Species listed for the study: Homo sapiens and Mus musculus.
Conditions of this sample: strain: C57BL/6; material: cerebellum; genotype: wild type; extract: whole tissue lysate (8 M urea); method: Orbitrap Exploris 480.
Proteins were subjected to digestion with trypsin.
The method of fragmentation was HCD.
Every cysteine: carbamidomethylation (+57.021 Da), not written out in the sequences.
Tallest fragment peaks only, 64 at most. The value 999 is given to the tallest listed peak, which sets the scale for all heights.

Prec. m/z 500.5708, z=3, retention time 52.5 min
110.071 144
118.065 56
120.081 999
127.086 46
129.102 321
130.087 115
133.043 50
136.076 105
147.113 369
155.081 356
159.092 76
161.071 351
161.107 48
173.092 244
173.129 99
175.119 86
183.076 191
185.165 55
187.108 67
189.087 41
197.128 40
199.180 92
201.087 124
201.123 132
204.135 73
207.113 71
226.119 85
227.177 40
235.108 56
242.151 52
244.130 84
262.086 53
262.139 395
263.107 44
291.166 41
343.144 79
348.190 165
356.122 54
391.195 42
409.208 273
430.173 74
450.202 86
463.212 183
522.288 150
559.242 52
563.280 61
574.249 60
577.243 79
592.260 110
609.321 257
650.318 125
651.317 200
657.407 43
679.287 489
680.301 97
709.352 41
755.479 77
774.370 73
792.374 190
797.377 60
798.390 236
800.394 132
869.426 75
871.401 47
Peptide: CTVSFLLSEDGSGK (0.99)
Modified residues: only the fixed ones
Elemental formula: C63H102N16O24S
Error: -4.5 ppm
Bonds covered: 9 of 13
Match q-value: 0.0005
Protein match: Hexokinase-1 (Hk1, P17710)
Neutral mass: 1498.691 Da
Stretches of unproven order: C1-T2, V3-L6
What each peak is:
110.071 144 ?
118.065 56 ?
120.081 999 imm(F)
127.086 46 ?
129.102 321 y1-H2O
130.087 115 y1-NH3
133.043 50 a1
136.076 105 ?
147.113 369 y1
155.081 356 ?
159.092 76 ?
161.071 351 ?
161.107 48 ?
173.092 244 ?
173.129 99 ?
175.119 86 ?
183.076 191 ?
185.165 55 ?
187.108 67 y2-NH3
189.087 41 ?
197.128 40 ?
199.180 92 ?
201.087 124 ?
201.123 132 ?
204.135 73 y2
207.113 71 ?
226.119 85 ?
227.177 40 ?
235.108 56 ?
242.151 52 ?
244.130 84 ?
262.086 53 b2
262.139 395 ?
263.107 44 ?
291.166 41 y3
343.144 79 b3-H2O
348.190 165 y4
356.122 54 ?
391.195 42 ?
409.208 273 ?
430.173 74 b4-H2O
450.202 86 ?
463.212 183 y5
522.288 150 ?
559.242 52 ?
563.280 61 ?
574.249 60 y6-H2O
577.243 79 b5-H2O
592.260 110 y6
609.321 257 ?
650.318 125 ?
651.317 200 ?
657.407 43 ?
679.287 489 y7
680.301 97 ?
709.352 41 ?
755.479 77 ?
774.370 73 y8-H2O
792.374 190 y8
797.377 60 ?
798.390 236 ?
800.394 132 ?
869.426 75 ?
871.401 47 ?